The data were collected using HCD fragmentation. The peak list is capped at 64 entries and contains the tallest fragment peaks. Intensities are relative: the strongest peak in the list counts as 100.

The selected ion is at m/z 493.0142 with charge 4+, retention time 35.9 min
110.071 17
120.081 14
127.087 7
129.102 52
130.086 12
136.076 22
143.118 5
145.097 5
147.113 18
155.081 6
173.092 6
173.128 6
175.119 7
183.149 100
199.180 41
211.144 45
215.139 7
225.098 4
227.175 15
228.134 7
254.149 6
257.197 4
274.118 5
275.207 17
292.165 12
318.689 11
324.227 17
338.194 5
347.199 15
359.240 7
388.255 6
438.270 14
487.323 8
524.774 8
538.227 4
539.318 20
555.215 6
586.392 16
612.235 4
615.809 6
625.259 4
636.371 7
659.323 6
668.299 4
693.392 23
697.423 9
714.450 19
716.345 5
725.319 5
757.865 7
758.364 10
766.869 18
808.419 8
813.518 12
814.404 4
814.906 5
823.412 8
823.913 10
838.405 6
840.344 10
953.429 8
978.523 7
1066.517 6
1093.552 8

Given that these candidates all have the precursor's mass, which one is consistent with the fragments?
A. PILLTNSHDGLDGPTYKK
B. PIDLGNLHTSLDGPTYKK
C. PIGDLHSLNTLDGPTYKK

A, i.e. PILLTNSHDGLDGPTYKK.

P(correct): 0.99
Fragment ions:
m/z 183.15: a2
m/z 129.10: y1-H2O
m/z 211.14: b2
m/z 199.18: internal-IL-CO
m/z 693.39: y6
m/z 136.08: Imm-Y
m/z 539.32: y4
m/z 147.11: y1
m/z 766.87: y14 2+
m/z 110.07: Imm-H
m/z 275.21: y2
m/z 324.23: b3
m/z 347.20: y6 2+
m/z 227.18: internal-IL
m/z 438.27: y3
m/z 292.17: internal-YK
m/z 130.09: y1-NH3
m/z 318.69: y5 2+
m/z 823.91: y15 2+ iso1
m/z 808.42: y7
m/z 524.77: b10 2+
m/z 823.41: y15 2+
m/z 1093.55: y10
m/z 978.52: y9
m/z 636.37: y5
m/z 127.09: internal-GP-CO
m/z 215.14: internal-LT
m/z 659.32: y12 2+
m/z 615.81: y11 2+
m/z 155.08: internal-GP
m/z 814.91: y15-H2O 2+ iso1
m/z 716.35: y13 2+
m/z 338.19: y6-H2O 2+
m/z 814.40: y15-H2O 2+
m/z 257.20: y2-H2O
m/z 225.10: internal-SH